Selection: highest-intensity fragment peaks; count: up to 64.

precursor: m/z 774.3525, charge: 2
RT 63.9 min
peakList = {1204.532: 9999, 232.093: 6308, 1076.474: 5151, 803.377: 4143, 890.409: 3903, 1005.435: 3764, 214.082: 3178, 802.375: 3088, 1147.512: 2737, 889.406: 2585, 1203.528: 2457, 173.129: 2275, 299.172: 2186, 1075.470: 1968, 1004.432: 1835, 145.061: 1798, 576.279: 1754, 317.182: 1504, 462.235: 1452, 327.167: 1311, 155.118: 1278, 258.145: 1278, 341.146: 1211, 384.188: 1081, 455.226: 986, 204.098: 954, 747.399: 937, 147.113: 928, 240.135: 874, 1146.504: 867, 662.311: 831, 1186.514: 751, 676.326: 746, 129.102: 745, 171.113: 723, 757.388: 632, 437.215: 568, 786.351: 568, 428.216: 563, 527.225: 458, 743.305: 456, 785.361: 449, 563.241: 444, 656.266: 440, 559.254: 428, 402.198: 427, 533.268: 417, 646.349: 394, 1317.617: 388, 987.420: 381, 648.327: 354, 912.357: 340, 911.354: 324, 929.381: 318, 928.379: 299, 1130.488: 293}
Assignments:
- b3, 232.093
- b3-H2O, 214.082
- y6, 802.375
- y7, 889.406
- y11, 1203.528
- y9, 1075.470
- y8, 1004.432
- b2, 145.061
- y4, 576.279
- y3, 462.235
- b4-H2O, 327.167
- y2-H2O, 258.145
- internal-PEN, 341.146
- b5-H2O, 384.188
- b6-H2O, 455.226
- a3, 204.098
- y1, 147.113
- y10, 1146.504
- y1-H2O, 129.102
- internal-IG, 171.113
- internal-PENW, 527.225
- internal-PENWE, 656.266
- y4-NH3, 559.254
- b5, 402.198
Match: SGSIGAADSPENWEK [high, 99%]
Mods: none; Calculated monoisotopic mass: 1546.6900 Da; Precursor error: +0.3 ppm; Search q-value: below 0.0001

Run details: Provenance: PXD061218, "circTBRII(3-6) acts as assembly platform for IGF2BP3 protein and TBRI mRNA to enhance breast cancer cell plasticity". Sample source (organism): Homo sapiens. Sample conditions: strain: MDA-MB-231; material: cell lysate; extract: RNA pull-down with biotinylated antisense probe, on-bead tryptic digest. Proteins were digested with trypsin. Recorded with HCD fragmentation (instrument: Orbitrap Exploris 480).